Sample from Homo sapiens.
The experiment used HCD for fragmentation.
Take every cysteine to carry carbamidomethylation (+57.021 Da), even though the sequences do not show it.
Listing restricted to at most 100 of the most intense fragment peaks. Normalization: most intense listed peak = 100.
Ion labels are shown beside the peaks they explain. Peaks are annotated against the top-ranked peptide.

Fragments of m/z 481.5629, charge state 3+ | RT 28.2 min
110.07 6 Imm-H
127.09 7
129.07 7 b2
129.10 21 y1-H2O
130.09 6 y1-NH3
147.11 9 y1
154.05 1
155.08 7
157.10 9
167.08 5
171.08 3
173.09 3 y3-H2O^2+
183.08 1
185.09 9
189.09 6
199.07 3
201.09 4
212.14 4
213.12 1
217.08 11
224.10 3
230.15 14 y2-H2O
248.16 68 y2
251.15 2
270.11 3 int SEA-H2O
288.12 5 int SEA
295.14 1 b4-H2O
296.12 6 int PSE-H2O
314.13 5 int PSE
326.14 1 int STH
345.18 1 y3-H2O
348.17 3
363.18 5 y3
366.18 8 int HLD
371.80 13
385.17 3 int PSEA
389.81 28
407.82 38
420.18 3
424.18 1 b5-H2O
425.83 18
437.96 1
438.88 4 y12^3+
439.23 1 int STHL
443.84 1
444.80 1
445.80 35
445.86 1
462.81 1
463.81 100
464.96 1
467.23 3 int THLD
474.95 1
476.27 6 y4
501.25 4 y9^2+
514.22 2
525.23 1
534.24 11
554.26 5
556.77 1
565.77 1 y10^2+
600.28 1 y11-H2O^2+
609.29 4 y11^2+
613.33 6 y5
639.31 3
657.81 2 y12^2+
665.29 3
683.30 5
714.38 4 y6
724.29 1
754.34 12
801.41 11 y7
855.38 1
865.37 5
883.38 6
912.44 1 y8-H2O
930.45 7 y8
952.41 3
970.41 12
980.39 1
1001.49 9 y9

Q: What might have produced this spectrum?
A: AGPSEAESTHLDTK (confidence 99%)